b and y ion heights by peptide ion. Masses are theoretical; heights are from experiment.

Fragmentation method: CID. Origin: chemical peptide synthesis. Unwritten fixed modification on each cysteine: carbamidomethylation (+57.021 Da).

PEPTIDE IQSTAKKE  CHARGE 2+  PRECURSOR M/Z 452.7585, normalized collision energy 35
148.060 : 600 (y1)
242.150 : 3000 (b2)
276.155 : 800 (y2)
329.182 : 400 (b3)
332.187 : 200 (y6++)
379.232 : 900 (b7++)
396.217 : 1899 (y7++)
404.250 : 500 (y3)
430.230 : 100 (b4)
475.287 : 400 (y4)
501.267 : 300 (b5)
576.335 : 900 (y5)
629.362 : 300 (b6)
663.367 : 9999 (y6)
757.457 : 800 (b7)
791.426 : 400 (y7)

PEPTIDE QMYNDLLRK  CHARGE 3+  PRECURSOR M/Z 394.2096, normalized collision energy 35
265.195 : 5883 (y4++)
322.708 : 1177 (y5++)
379.730 : 5292 (y6++)
416.298 : 1177 (y3)
461.261 : 9999 (y7++)
526.781 : 588 (y8++)

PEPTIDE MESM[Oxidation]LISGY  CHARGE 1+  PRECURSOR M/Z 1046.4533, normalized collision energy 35
348.122 : 900 (b3)
439.219 : 200 (y4)
495.158 : 600 (b4)
552.303 : 300 (y5)
608.242 : 2900 (b5)
699.338 : 500 (y6)
721.326 : 9999 (b6)
786.370 : 1600 (y7)
808.358 : 3798 (b7)
865.379 : 4599 (b8)
915.413 : 500 (y8)